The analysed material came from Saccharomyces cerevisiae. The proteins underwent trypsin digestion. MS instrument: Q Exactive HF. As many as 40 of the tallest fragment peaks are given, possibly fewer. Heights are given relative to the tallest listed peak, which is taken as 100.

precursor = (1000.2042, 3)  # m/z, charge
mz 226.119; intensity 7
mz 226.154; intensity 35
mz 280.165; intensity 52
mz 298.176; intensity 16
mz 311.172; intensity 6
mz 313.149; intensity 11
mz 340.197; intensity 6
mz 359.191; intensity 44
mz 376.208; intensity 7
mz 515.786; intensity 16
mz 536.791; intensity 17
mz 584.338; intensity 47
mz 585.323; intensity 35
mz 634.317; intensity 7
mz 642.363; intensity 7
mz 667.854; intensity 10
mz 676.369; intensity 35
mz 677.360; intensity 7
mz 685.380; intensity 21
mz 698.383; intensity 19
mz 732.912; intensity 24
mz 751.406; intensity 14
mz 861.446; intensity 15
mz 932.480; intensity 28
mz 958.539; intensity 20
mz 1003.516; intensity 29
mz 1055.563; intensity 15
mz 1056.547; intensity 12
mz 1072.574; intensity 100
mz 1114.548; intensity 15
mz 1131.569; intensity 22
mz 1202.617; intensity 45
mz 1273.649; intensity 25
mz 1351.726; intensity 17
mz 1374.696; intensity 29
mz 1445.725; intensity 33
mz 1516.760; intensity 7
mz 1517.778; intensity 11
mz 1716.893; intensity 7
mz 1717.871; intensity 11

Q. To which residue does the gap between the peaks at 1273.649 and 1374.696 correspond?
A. gap=101.047; residue=threonine (T); residue mass=101.048

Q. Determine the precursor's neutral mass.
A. 2997.591 Da, the result of (m/z minus 1.00728) times 3.

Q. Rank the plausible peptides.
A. [-17.0265]-QPLPSQKPVNPLSLAATAAQAAYNPKPDK (near certain, 99%)

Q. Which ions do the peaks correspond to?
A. internal KP at 226.154, internal LPS-H2O at 280.165, internal LPS at 298.176, internal PVN at 311.172, internal PSQ at 313.149, internal NPK at 340.197, y3+ at 359.191, b10++ at 536.791, y5+ at 584.338, b11++ at 585.323, b6+ at 634.317, b13-H2O++ at 676.369, b13++ at 685.380, y6+ at 698.383, b14-H2O++ at 732.912, y7+ at 861.446, y8+ at 932.480, b9+ at 958.539, y9+ at 1003.516, b10-NH3+ at 1055.563, b10+ at 1072.574, y10-NH3+ at 1114.548, y10+ at 1131.569, y11+ at 1202.617, y12+ at 1273.649, b13-H2O+ at 1351.726, y13+ at 1374.696, y14+ at 1445.725, y15+ at 1516.760, y17+ at 1716.893